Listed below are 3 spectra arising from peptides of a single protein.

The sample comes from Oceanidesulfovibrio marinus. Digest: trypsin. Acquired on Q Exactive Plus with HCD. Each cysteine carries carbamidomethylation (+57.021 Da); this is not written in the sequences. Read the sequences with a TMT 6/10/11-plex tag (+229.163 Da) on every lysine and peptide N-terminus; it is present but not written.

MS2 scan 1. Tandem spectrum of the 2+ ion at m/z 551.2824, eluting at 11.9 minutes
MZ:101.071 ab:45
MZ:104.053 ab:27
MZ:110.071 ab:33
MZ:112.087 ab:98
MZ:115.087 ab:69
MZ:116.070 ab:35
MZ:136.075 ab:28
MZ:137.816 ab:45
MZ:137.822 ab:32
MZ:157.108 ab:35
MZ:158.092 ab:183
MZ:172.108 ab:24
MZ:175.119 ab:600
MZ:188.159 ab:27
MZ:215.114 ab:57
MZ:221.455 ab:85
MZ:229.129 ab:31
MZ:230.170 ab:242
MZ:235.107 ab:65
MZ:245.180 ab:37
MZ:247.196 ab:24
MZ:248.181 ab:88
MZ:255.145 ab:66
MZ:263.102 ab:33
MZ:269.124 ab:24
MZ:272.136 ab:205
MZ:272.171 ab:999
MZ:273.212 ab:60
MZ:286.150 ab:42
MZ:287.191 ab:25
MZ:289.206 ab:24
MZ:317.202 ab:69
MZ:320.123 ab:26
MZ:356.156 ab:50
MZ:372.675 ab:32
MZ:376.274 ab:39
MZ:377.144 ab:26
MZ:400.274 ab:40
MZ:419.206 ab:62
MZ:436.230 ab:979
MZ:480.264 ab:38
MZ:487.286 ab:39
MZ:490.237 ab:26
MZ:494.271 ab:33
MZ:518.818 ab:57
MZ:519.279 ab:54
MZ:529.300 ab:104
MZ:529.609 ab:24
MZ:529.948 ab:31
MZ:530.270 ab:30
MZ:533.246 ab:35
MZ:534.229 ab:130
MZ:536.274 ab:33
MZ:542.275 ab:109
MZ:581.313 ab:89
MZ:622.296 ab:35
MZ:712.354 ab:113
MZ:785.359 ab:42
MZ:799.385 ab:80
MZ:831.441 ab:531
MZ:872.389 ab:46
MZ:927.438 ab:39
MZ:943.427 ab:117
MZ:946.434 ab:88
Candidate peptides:
* SYTMSQR - high, 98%
Interpreted peaks:
MZ:101.071 ab:45 annotation:immonium Q
MZ:104.053 ab:27 annotation:immonium M
MZ:110.071 ab:33 annotation:n/a
MZ:112.087 ab:98 annotation:immonium R-NH3
MZ:115.087 ab:69 annotation:n/a
MZ:116.070 ab:35 annotation:n/a
MZ:136.075 ab:28 annotation:immonium Y
MZ:137.816 ab:45 annotation:n/a
MZ:137.822 ab:32 annotation:n/a
MZ:157.108 ab:35 annotation:y1-H2O
MZ:158.092 ab:183 annotation:y1-NH3
MZ:172.108 ab:24 annotation:n/a
MZ:175.119 ab:600 annotation:y1
MZ:188.159 ab:27 annotation:n/a
MZ:215.114 ab:57 annotation:n/a
MZ:221.455 ab:85 annotation:n/a
MZ:229.129 ab:31 annotation:n/a
MZ:230.170 ab:242 annotation:whole tag
MZ:235.107 ab:65 annotation:n/a
MZ:245.180 ab:37 annotation:n/a
MZ:247.196 ab:24 annotation:n/a
MZ:248.181 ab:88 annotation:n/a
MZ:255.145 ab:66 annotation:n/a
MZ:263.102 ab:33 annotation:n/a
MZ:269.124 ab:24 annotation:n/a
MZ:272.136 ab:205 annotation:n/a
MZ:272.171 ab:999 annotation:n/a
MZ:273.212 ab:60 annotation:n/a
MZ:286.150 ab:42 annotation:y2-NH3
MZ:287.191 ab:25 annotation:n/a
MZ:289.206 ab:24 annotation:a1
MZ:317.202 ab:69 annotation:b1
MZ:320.123 ab:26 annotation:n/a
MZ:356.156 ab:50 annotation:n/a
MZ:372.675 ab:32 annotation:n/a
MZ:376.274 ab:39 annotation:n/a
MZ:377.144 ab:26 annotation:n/a
MZ:400.274 ab:40 annotation:n/a
MZ:419.206 ab:62 annotation:n/a
MZ:436.230 ab:979 annotation:n/a
MZ:480.264 ab:38 annotation:b2
MZ:487.286 ab:39 annotation:n/a
MZ:490.237 ab:26 annotation:n/a
MZ:494.271 ab:33 annotation:n/a
MZ:518.818 ab:57 annotation:n/a
MZ:519.279 ab:54 annotation:n/a
MZ:529.300 ab:104 annotation:n/a
MZ:529.609 ab:24 annotation:n/a
MZ:529.948 ab:31 annotation:n/a
MZ:530.270 ab:30 annotation:n/a
MZ:533.246 ab:35 annotation:n/a
MZ:534.229 ab:130 annotation:n/a
MZ:536.274 ab:33 annotation:n/a
MZ:542.275 ab:109 annotation:p-H2O++
MZ:581.313 ab:89 annotation:b3
MZ:622.296 ab:35 annotation:y5
MZ:712.354 ab:113 annotation:b4
MZ:785.359 ab:42 annotation:y6
MZ:799.385 ab:80 annotation:b5
MZ:831.441 ab:531 annotation:n/a
MZ:872.389 ab:46 annotation:n/a
MZ:927.438 ab:39 annotation:b6
MZ:943.427 ab:117 annotation:n/a
MZ:946.434 ab:88 annotation:n/a

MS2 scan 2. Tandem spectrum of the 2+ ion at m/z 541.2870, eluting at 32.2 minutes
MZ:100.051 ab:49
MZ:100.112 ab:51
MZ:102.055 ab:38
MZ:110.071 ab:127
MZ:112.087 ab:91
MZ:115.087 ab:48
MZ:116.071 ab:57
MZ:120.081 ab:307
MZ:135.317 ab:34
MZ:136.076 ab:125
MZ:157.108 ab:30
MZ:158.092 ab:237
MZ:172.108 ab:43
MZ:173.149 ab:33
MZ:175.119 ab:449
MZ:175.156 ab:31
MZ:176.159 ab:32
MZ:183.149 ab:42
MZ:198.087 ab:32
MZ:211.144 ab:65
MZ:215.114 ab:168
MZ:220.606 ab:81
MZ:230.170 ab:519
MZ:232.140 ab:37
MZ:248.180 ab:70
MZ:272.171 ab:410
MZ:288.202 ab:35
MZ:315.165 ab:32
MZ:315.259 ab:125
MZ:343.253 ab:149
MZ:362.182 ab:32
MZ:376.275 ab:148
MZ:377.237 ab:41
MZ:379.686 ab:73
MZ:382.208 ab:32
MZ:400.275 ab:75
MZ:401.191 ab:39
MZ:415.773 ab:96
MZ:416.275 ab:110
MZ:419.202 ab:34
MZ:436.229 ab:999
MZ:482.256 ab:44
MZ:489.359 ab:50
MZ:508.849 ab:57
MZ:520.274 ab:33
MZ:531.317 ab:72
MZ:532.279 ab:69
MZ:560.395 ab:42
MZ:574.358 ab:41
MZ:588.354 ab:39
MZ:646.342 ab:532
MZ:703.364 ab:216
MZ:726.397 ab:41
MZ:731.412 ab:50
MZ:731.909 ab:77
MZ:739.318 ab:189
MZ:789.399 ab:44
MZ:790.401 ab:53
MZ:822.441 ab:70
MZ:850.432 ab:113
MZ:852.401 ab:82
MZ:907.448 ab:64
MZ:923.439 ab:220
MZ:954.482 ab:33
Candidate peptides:
* LGMN(deam)GFGR - high, 99%
Interpreted peaks:
MZ:100.051 ab:49 annotation:n/a
MZ:100.112 ab:51 annotation:n/a
MZ:102.055 ab:38 annotation:n/a
MZ:110.071 ab:127 annotation:n/a
MZ:112.087 ab:91 annotation:immonium R-NH3
MZ:115.087 ab:48 annotation:n/a
MZ:116.071 ab:57 annotation:n/a
MZ:120.081 ab:307 annotation:immonium F
MZ:135.317 ab:34 annotation:n/a
MZ:136.076 ab:125 annotation:n/a
MZ:157.108 ab:30 annotation:y1-H2O
MZ:158.092 ab:237 annotation:y1-NH3
MZ:172.108 ab:43 annotation:n/a
MZ:173.149 ab:33 annotation:n/a
MZ:175.119 ab:449 annotation:y1
MZ:175.156 ab:31 annotation:n/a
MZ:176.159 ab:32 annotation:n/a
MZ:183.149 ab:42 annotation:n/a
MZ:198.087 ab:32 annotation:n/a
MZ:211.144 ab:65 annotation:n/a
MZ:215.114 ab:168 annotation:y2-NH3
MZ:220.606 ab:81 annotation:n/a
MZ:230.170 ab:519 annotation:whole tag
MZ:232.140 ab:37 annotation:y2
MZ:248.180 ab:70 annotation:n/a
MZ:272.171 ab:410 annotation:n/a
MZ:288.202 ab:35 annotation:n/a
MZ:315.165 ab:32 annotation:n/a
MZ:315.259 ab:125 annotation:a1
MZ:343.253 ab:149 annotation:b1
MZ:362.182 ab:32 annotation:y3-NH3
MZ:376.275 ab:148 annotation:n/a
MZ:377.237 ab:41 annotation:n/a
MZ:379.686 ab:73 annotation:n/a
MZ:382.208 ab:32 annotation:n/a
MZ:400.275 ab:75 annotation:b2
MZ:401.191 ab:39 annotation:n/a
MZ:415.773 ab:96 annotation:n/a
MZ:416.275 ab:110 annotation:n/a
MZ:419.202 ab:34 annotation:y4-NH3
MZ:436.229 ab:999 annotation:y4
MZ:482.256 ab:44 annotation:n/a
MZ:489.359 ab:50 annotation:n/a
MZ:508.849 ab:57 annotation:n/a
MZ:520.274 ab:33 annotation:n/a
MZ:531.317 ab:72 annotation:b3
MZ:532.279 ab:69 annotation:p-H2O++
MZ:560.395 ab:42 annotation:n/a
MZ:574.358 ab:41 annotation:n/a
MZ:588.354 ab:39 annotation:n/a
MZ:646.342 ab:532 annotation:b4
MZ:703.364 ab:216 annotation:b5
MZ:726.397 ab:41 annotation:n/a
MZ:731.412 ab:50 annotation:n/a
MZ:731.909 ab:77 annotation:n/a
MZ:739.318 ab:189 annotation:y7
MZ:789.399 ab:44 annotation:n/a
MZ:790.401 ab:53 annotation:n/a
MZ:822.441 ab:70 annotation:a6
MZ:850.432 ab:113 annotation:b6
MZ:852.401 ab:82 annotation:n/a
MZ:907.448 ab:64 annotation:b7
MZ:923.439 ab:220 annotation:n/a
MZ:954.482 ab:33 annotation:n/a

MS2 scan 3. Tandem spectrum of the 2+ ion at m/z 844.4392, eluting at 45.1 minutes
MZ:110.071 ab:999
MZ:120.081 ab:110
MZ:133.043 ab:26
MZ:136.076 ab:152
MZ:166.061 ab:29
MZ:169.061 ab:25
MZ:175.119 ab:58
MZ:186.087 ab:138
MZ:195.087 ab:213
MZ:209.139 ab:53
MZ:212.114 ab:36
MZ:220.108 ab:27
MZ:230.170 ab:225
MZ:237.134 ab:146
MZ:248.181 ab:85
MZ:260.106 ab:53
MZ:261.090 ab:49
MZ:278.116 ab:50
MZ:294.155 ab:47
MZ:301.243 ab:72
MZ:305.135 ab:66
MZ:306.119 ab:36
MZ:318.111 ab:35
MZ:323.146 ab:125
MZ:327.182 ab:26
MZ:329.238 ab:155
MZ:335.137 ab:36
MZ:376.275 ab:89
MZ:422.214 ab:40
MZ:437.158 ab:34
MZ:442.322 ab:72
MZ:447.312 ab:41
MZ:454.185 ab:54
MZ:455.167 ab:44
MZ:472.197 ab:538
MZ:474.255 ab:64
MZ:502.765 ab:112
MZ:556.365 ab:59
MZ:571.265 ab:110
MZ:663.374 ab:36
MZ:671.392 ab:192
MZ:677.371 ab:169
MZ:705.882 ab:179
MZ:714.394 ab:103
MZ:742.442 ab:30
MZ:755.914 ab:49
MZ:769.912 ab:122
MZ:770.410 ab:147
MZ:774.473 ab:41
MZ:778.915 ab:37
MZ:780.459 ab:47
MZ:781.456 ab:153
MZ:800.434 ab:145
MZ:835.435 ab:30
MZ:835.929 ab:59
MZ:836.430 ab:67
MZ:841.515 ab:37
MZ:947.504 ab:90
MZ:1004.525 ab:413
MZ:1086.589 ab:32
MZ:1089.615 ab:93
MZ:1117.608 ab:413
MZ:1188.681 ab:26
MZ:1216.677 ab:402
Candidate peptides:
* VLNDEFGIVHGQM - high, 99%
Interpreted peaks:
MZ:110.071 ab:999 annotation:immonium H
MZ:120.081 ab:110 annotation:immonium F
MZ:133.043 ab:26 annotation:n/a
MZ:136.076 ab:152 annotation:n/a
MZ:166.061 ab:29 annotation:n/a
MZ:169.061 ab:25 annotation:n/a
MZ:175.119 ab:58 annotation:n/a
MZ:186.087 ab:138 annotation:internal-GQ
MZ:195.087 ab:213 annotation:internal-HG
MZ:209.139 ab:53 annotation:internal-VH-CO
MZ:212.114 ab:36 annotation:n/a
MZ:220.108 ab:27 annotation:n/a
MZ:230.170 ab:225 annotation:whole tag
MZ:237.134 ab:146 annotation:internal-VH
MZ:248.181 ab:85 annotation:n/a
MZ:260.106 ab:53 annotation:y2-H2O
MZ:261.090 ab:49 annotation:y2-NH3
MZ:278.116 ab:50 annotation:y2
MZ:294.155 ab:47 annotation:internal-VHG
MZ:301.243 ab:72 annotation:a1
MZ:305.135 ab:66 annotation:n/a
MZ:306.119 ab:36 annotation:n/a
MZ:318.111 ab:35 annotation:y3-NH3
MZ:323.146 ab:125 annotation:internal-HGQ
MZ:327.182 ab:26 annotation:n/a
MZ:329.238 ab:155 annotation:b1
MZ:335.137 ab:36 annotation:y3
MZ:376.275 ab:89 annotation:n/a
MZ:422.214 ab:40 annotation:internal-VHGQ
MZ:437.158 ab:34 annotation:n/a
MZ:442.322 ab:72 annotation:b2
MZ:447.312 ab:41 annotation:n/a
MZ:454.185 ab:54 annotation:y4-H2O
MZ:455.167 ab:44 annotation:y4-NH3
MZ:472.197 ab:538 annotation:y4
MZ:474.255 ab:64 annotation:n/a
MZ:502.765 ab:112 annotation:n/a
MZ:556.365 ab:59 annotation:b3
MZ:571.265 ab:110 annotation:y5
MZ:663.374 ab:36 annotation:n/a
MZ:671.392 ab:192 annotation:b4
MZ:677.371 ab:169 annotation:b10++
MZ:705.882 ab:179 annotation:b11++
MZ:714.394 ab:103 annotation:n/a
MZ:742.442 ab:30 annotation:n/a
MZ:755.914 ab:49 annotation:n/a
MZ:769.912 ab:122 annotation:b12++
MZ:770.410 ab:147 annotation:b12++ 13C
MZ:774.473 ab:41 annotation:n/a
MZ:778.915 ab:37 annotation:n/a
MZ:780.459 ab:47 annotation:n/a
MZ:781.456 ab:153 annotation:n/a
MZ:800.434 ab:145 annotation:b5
MZ:835.435 ab:30 annotation:p-H2O++
MZ:835.929 ab:59 annotation:p-NH3++
MZ:836.430 ab:67 annotation:p-NH3++ 13C
MZ:841.515 ab:37 annotation:n/a
MZ:947.504 ab:90 annotation:b6
MZ:1004.525 ab:413 annotation:b7
MZ:1086.589 ab:32 annotation:n/a
MZ:1089.615 ab:93 annotation:a8
MZ:1117.608 ab:413 annotation:b8
MZ:1188.681 ab:26 annotation:a9
MZ:1216.677 ab:402 annotation:b9

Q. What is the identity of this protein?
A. Glyceraldehyde-3-phosphate dehydrogenase (gap, A0A6P1ZHM0).

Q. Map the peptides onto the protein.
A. LGMNGFGR (5-12), VLNDEFGIVHGQM (161-173), SYTMSQR (178-184).

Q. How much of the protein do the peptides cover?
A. They account for 28 of the protein's 332 residues (8%).